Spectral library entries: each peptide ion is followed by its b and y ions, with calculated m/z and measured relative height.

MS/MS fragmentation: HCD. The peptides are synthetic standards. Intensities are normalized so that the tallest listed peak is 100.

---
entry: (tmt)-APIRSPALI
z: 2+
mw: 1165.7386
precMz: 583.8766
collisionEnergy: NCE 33
peakList:
  132.102: 9  # y1
  245.186: 25  # y2
  301.207: 91  # b1
  334.226: 21  # b4++
  377.742: 30  # b5++
  413.276: 11  # y4
  461.787: 29  # b7++
  500.308: 7  # y5
  511.344: 8  # b3
  518.329: 72  # b8++
  866.546: 100  # y8
  922.567: 8  # b7

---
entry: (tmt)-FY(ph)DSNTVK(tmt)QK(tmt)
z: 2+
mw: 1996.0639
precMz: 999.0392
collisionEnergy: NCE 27
peakList:
  376.276: 37  # y1
  377.239: 10  # b1
  504.334: 23  # y2
  620.268: 9  # b2
  631.895: 16  # y7++
  735.295: 100  # b3
  747.376: 9  # b8++
  810.924: 11  # y9++
  811.405: 17  # b9++
  822.327: 3  # b4
  861.592: 29  # y3
  936.370: 8  # b5
  960.661: 7  # y4
  1037.418: 4  # b6
  1061.708: 6  # y5
  1136.486: 5  # b7
  1262.783: 40  # y7
  1621.803: 5  # b9

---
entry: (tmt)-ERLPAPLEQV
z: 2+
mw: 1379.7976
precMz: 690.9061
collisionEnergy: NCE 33
peakList:
  118.086: 2  # y1
  246.145: 13  # y2
  359.213: 5  # b1
  375.187: 4  # y3
  398.748: 9  # b5++
  447.274: 14  # b6++
  503.816: 19  # b7++
  515.314: 8  # b2
  568.337: 97  # b8++
  585.324: 21  # y5
  628.398: 9  # b3
  632.367: 100  # b9++
  753.414: 7  # y7
  796.488: 25  # b5
  1006.625: 12  # b7
  1022.599: 4  # y9
  1135.667: 27  # b8

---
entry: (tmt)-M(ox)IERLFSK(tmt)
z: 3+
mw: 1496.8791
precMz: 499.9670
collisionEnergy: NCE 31
peakList:
  232.158: 3  # y2++
  305.692: 10  # y3++
  362.234: 2  # y4++
  376.276: 29  # y1
  377.206: 8  # b1
  388.220: 31  # b4++
  440.284: 53  # y5++
  444.762: 3  # b5++
  463.308: 100  # y2
  490.290: 20  # b2
  504.806: 11  # y6++
  518.297: 4  # b6++
  561.348: 31  # y7++
  610.376: 64  # y3
  619.332: 13  # b3
  723.460: 44  # y4

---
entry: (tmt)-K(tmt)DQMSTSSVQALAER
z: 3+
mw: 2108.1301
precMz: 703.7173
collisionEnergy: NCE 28
peakList:
  175.119: 23  # y1
  294.218: 3  # b1++
  351.731: 100  # b2++
  415.760: 13  # b3++
  481.281: 16  # b4++
  524.797: 10  # b5++
  559.320: 6  # y5
  575.321: 10  # b6++
  618.837: 13  # b7++
  662.353: 13  # b8++
  687.378: 13  # y6
  711.887: 16  # b9++
  775.916: 16  # b10++
  786.447: 3  # y7
  811.435: 19  # b11++
  867.977: 10  # b12++
  873.479: 3  # y8
  903.495: 3  # b13++
  960.511: 10  # y9
  968.017: 6  # b14++
  1061.559: 6  # y10
  1148.591: 6  # y11
  1407.690: 13  # y13

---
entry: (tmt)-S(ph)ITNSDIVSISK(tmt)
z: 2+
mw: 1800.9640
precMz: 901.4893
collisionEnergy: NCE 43
peakList:
  376.276: 68  # y1
  397.169: 37  # b1
  463.308: 100  # y2
  576.392: 33  # y3
  663.424: 59  # y4
  762.492: 28  # y5
  875.576: 13  # y6
  927.402: 5  # b6
  990.603: 4  # y7

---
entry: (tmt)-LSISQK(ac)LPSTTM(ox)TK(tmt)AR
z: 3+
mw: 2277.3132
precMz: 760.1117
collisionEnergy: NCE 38
peakList:
  175.119: 39  # y1
  246.156: 7  # y2
  302.211: 37  # y3++
  343.254: 62  # b1
  352.734: 11  # y4++
  426.252: 2  # y5++
  430.286: 60  # b2
  464.787: 74  # b6++
  476.776: 2  # y6++
  521.329: 4  # b7++
  527.300: 2  # y7++
  543.370: 59  # b3
  619.342: 33  # y9++
  630.402: 42  # b4
  675.884: 4  # y10++
  704.462: 10  # y4
  714.419: 3  # b11++
  758.461: 77  # b5
  760.937: 11  # y11++
  868.482: 4  # y13++
  928.567: 100  # b6
  968.540: 6  # y15++
  1041.651: 46  # b7
  1052.608: 5  # b15++
  1053.592: 6  # y7
  1140.624: 4  # y8
  1237.677: 27  # y9
  1350.761: 4  # y10

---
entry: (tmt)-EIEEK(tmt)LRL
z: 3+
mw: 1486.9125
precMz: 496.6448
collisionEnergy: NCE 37
peakList:
  132.102: 15  # y1
  288.203: 9  # y2
  359.213: 36  # b1
  379.776: 19  # y4++
  401.287: 6  # y3
  444.297: 40  # y5++
  472.297: 28  # b2
  508.819: 20  # y6++
  544.324: 100  # b5++
  565.361: 23  # y7++
  600.866: 44  # b6++
  601.339: 54  # b3
  730.382: 13  # b4
  1016.630: 3  # y6

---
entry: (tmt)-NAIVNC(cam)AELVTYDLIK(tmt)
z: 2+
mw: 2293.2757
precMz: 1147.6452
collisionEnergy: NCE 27
peakList:
  344.213: 17  # b1
  376.276: 100  # y1
  415.250: 40  # b2
  489.360: 28  # y2
  528.334: 96  # b3
  602.444: 88  # y3
  627.403: 73  # b4
  717.471: 20  # y4
  741.446: 28  # b5
  880.534: 17  # y5
  901.476: 20  # b6
  972.513: 17  # b7
  981.582: 80  # y6
  1080.650: 29  # y7
  1101.556: 29  # b8
  1193.734: 20  # y8
  1214.640: 24  # b9
  1313.708: 33  # b10
  1322.777: 9  # y9
  1414.756: 9  # b11
  1553.845: 7  # y11
  1667.888: 19  # y12
  1692.846: 11  # b13
  1766.956: 11  # y13